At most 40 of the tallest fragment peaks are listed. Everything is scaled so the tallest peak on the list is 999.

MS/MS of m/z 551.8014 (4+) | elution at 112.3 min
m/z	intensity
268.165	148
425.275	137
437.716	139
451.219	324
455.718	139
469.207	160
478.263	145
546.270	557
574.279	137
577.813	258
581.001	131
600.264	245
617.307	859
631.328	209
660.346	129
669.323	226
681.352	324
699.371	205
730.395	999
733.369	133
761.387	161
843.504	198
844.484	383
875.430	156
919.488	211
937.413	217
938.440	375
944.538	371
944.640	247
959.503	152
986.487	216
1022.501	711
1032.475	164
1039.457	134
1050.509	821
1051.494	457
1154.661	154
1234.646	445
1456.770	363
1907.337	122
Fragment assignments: y4 at 546.270 | y5 at 617.307 | y6 at 730.395 | y8 at 944.538 | y10 at 1154.661 | b8 at 937.413 | b8^2 at 469.207 | b9 at 1050.509 | b10^2 at 574.279 | b12^2 at 681.352 | b6-64 at 669.323 | b9-18 at 1032.475 | b13-18 at 1456.770 | a9 at 1022.501 | int. LPIT at 425.275
Putative peptide: RKM(ox)DADGFLPITLIASFHR (fairly high)
Chemical formula: C99H158N28O27S
Theoretical neutral mass: 2203.1572 Da
Error: +8.7 ppm
Backbone bonds with an ion: 8 of 18
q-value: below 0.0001
Organism: Homo sapiens
Residues the ladder does not order: R1-F8, S16-R19

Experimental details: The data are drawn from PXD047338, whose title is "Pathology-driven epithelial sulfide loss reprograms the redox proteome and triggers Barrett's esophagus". This one is from Homo sapiens. The sample: material: esophageal biopsy. Protein cleavage by trypsin. Measured on timsTOF Pro 2.